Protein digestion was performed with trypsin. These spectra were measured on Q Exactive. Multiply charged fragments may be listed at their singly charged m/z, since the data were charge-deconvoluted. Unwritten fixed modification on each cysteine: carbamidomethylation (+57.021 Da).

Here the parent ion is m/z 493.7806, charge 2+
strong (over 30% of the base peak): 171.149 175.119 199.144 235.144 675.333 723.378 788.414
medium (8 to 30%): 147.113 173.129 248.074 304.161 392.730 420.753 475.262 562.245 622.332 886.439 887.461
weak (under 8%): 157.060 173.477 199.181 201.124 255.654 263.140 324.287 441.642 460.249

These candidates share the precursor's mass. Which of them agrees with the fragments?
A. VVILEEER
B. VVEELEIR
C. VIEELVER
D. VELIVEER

Answer: A

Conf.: 99%
Fragment ions: 175.119 y1 | 304.161 y2 | 562.245 y4 | 675.333 y5 | 788.414 y6 | 199.144 b2 | 171.149 a2